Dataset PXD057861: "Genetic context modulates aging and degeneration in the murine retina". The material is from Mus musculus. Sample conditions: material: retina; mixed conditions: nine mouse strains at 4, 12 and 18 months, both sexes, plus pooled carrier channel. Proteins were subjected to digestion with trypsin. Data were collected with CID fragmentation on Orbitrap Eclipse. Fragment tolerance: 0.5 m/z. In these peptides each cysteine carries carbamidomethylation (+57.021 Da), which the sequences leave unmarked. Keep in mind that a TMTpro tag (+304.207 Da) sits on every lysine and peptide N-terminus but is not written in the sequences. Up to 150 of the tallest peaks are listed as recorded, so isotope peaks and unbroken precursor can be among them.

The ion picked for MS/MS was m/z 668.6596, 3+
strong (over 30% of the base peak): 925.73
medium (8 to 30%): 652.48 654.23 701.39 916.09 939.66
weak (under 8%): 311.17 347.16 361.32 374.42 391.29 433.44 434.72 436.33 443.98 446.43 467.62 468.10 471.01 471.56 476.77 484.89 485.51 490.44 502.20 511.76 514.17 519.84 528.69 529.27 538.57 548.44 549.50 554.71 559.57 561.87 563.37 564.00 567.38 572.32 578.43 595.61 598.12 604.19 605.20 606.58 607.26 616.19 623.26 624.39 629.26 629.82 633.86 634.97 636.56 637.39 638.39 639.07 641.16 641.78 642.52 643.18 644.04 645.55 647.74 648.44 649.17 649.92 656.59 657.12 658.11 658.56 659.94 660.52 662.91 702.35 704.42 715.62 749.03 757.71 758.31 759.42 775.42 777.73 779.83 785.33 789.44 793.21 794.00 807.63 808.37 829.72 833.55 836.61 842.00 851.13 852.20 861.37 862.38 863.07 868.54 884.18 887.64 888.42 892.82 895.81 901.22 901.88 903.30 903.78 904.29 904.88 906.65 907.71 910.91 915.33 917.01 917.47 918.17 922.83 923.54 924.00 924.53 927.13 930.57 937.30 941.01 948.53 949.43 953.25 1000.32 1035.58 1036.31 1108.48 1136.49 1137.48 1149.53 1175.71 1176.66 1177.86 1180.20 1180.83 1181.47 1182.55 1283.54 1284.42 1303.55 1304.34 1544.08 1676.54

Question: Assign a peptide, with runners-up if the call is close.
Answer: RMEFTSSCPNVSER [99%]

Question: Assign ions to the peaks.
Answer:
b8++: 652.48
y6: 701.39
b11++: 807.63
y6 isotope: 702.35
b10++: 758.31
b13-H2O++: 906.65
y9: 1035.58
b13++: 915.33
y8: 948.53
b3++: 361.32
b12++: 851.13
y7: 861.37
y8 isotope: 949.43
y7 isotope: 862.38

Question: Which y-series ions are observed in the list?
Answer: y6, y7, y8 and y9.

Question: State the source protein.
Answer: Beta-crystallin A1 (Cryba1, P02525), residues 28 to 41.

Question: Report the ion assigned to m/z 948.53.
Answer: For m/z 948.53, the assignment is y8: the last 8 residues (SCPNVSER), charge 1+.